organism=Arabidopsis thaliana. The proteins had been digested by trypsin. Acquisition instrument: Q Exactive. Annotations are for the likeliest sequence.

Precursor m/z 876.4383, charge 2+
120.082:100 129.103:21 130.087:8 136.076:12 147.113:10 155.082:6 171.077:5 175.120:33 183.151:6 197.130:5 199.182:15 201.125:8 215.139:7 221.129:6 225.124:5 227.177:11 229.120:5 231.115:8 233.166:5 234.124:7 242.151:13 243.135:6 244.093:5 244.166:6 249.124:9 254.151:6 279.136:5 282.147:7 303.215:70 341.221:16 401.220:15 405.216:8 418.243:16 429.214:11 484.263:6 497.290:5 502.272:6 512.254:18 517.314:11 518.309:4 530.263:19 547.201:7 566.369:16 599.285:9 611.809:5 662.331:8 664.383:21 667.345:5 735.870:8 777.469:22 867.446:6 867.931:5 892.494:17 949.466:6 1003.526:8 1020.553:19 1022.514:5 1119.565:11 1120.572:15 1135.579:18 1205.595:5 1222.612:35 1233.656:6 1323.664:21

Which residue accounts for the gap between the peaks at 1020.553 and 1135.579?
The spacing comes out at 115.026. That corresponds to aspartate (D), residue mass 115.027.

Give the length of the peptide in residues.
15 residues long.

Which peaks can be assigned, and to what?
Imm-F: 120.082
y_2: 303.215
y_10: 1222.612
y_1: 175.120
y_6: 777.469
y_5: 664.383
y_11: 1323.664
b_5: 530.263
y_8: 1020.553
b_5-H2O: 512.254
y_9: 1135.579
y_7: 892.494
y_3: 418.243
y_3-NH3: 401.220
y_4: 517.314
b_4: 429.214
int. FT: 249.124
b_6-H2O: 599.285
y_11²⁺: 662.331
int. FT-H2O: 231.115
y_8-NH3: 1003.526
int. DL-CO: 201.125
y_12²⁺: 735.870
b_3: 282.147
int. FT-CO: 221.129
a_3: 254.151
y_8-NH3²⁺: 502.272
y_10-NH3: 1205.595
y_10²⁺: 611.809
parent-NH3²⁺: 867.931
int. DL: 229.120
int. DQ: 244.093

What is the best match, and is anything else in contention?
[Gln->pyro-Glu]-QGLFTSDQDLFVDKR (prob. 99%)

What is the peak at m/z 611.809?
m/z 611.809 = y_10²⁺; the last 10 residues (SDQDLFVDKR), charge 2+.

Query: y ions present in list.
y1, y2, y3, y4, y5, y6, y7, y8, y9, y10, y11 and y12.

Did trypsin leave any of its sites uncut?
The sequence shows 1: after K14.